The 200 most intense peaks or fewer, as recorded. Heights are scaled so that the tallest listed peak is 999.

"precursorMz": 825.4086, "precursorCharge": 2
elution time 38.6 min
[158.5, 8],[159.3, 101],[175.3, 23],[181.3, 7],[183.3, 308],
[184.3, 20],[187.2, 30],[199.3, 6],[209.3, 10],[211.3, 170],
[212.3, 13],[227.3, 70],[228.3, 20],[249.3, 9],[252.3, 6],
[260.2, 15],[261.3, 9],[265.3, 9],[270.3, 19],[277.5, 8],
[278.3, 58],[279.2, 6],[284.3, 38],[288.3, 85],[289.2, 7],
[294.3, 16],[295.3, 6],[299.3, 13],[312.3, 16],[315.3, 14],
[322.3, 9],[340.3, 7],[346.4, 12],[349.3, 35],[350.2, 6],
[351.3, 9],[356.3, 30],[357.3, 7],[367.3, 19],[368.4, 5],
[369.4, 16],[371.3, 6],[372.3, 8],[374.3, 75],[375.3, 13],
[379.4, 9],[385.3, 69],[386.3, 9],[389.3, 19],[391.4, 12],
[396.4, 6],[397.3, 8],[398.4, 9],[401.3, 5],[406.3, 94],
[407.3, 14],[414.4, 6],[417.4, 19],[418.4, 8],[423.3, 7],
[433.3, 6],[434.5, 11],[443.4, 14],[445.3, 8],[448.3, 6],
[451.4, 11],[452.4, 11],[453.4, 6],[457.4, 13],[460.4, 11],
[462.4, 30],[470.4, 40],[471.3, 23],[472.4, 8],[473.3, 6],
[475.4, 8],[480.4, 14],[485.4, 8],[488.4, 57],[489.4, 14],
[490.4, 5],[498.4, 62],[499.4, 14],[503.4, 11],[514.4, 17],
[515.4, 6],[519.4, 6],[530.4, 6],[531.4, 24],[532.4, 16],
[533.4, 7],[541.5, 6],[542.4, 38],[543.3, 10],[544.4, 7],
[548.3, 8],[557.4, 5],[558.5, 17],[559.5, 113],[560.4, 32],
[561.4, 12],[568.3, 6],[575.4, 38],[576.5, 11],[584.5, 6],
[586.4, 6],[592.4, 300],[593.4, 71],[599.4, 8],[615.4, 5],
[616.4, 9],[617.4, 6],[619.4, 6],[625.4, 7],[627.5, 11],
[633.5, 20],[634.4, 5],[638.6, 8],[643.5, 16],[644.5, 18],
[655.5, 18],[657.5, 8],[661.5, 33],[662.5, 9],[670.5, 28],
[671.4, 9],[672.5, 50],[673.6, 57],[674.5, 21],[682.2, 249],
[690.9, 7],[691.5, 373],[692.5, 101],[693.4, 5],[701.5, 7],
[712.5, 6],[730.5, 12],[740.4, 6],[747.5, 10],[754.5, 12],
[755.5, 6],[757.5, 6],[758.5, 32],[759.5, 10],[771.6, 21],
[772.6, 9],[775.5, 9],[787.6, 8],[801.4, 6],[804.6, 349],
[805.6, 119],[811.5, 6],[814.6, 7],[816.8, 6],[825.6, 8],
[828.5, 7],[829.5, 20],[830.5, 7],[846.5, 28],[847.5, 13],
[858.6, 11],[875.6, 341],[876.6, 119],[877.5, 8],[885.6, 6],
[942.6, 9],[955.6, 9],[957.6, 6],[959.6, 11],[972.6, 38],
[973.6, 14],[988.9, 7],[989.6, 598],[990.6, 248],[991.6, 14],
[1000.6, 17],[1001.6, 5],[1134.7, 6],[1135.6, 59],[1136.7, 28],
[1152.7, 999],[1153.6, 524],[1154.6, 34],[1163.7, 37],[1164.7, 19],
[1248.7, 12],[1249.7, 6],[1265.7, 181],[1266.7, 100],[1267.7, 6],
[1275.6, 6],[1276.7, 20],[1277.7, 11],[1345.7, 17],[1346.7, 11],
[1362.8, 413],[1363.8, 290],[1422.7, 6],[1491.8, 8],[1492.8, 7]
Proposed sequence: TGEPIYNAIVWQCR
Match probability: 0.99
Competing matches: none
Elemental formula: C74H112N20O21S
Monoisotopic mass: 1648.8032 Da
Backbone bonds with an ion: 11 of 13
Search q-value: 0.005
Residues the ladder does not order: T1-E3
What each peak is: 175.3: y1+, 278.3: y2+, 288.3: b3+, 385.3: b4+, 386.3: b4+ isotope, 406.3: y3+, 407.3: y3+ isotope, 470.4: a5+, 498.4: b5+, 499.4: b5+ isotope, 575.4: y4-NH3+, 576.5: y4-NH3+ isotope, 592.4: y4+, 593.4: y4+ isotope, 661.5: b6+, 662.5: b6+ isotope, 682.2: y11++, 691.5: y5+, 692.5: y5+ isotope, 758.5: b7-NH3+, 759.5: b7-NH3+ isotope, 804.6: y6+, 805.6: y6+ isotope, 829.5: b8-NH3+, 830.5: b8-NH3+ isotope, 846.5: b8+, 847.5: b8+ isotope, 875.6: y7+, 876.6: y7+ isotope, 972.6: y8-NH3+, 973.6: y8-NH3+ isotope, 989.6: y8+, 990.6: y8+ isotope, 1135.6: y9-NH3+, 1136.7: y9-NH3+ isotope, 1152.7: y9+, 1153.6: y9+ isotope, 1265.7: y10+, 1266.7: y10+ isotope, 1362.8: y11+, 1363.8: y11+ isotope

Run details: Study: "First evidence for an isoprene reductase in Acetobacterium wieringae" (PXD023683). Conditions of this sample: organism: enrichment culture (Acetobacterium wieringae and Comamonas sp.); material: cells; medium: H2/bicarbonate minimal medium; treatment: isoprene; time: 10 days. The digesting enzyme was trypsin. The spectra come from Orbitrap Fusion Lumos, and fragmentation was by HCD. Low-resolution MS/MS; allow 0.5 m/z on fragment masses.